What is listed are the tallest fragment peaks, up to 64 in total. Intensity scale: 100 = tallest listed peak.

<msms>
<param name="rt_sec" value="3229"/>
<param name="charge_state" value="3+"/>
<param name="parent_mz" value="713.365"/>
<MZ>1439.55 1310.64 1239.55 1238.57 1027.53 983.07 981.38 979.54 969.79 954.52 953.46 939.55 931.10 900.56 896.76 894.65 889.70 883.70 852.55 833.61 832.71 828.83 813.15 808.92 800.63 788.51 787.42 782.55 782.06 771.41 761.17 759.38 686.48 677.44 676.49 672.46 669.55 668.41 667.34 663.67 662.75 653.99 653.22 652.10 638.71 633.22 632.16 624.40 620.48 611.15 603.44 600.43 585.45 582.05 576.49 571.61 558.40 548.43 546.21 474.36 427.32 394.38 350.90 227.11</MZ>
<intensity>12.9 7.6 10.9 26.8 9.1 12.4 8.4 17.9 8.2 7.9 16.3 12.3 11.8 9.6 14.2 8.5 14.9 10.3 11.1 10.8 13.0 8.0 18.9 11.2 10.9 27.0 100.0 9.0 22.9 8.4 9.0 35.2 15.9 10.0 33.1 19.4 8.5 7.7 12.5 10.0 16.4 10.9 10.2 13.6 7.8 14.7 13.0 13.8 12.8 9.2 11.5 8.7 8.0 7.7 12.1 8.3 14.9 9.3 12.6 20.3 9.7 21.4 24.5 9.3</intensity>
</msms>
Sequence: FLTTLQQFGSDISPEIGER - secure
PTMs: none | Share of listed intensity explained: 49% | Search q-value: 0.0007 | Source protein: Protein CBFA2T3 (Cbfa2t3, O54972) | Residues: 155-173 | Measured neutral mass: 2137.073 Da
Explained peaks:
y6++ 350.90
y7++ 394.38
y4+ 474.36
b5-H2O+ 558.40
b5+ 576.49
y5+ 603.44
y12++ 653.99
b12-H2O++ 667.34
b12++ 676.49
b6-H2O+ 686.48
b14-H2O++ 759.38
y14++ 782.06
y7+ 787.42
y7+ isotope 788.51
b16++ 889.70
y8+ 900.56
y17++ 939.55
b8+ 979.54
b11+ 1238.57
b11+ isotope 1239.55

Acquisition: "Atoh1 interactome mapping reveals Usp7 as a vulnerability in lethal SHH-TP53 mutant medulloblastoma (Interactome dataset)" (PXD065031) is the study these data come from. The sample is from Mus musculus. Sample conditions: material: SHH medulloblastoma tumor; health: SHH medulloblastoma; extract: Flag/HA tandem affinity purification, on-bead trypsin digest. The protease used was trypsin. Acquired on LTQ Orbitrap Velos with CID. Fragment tolerance: 0.5 m/z.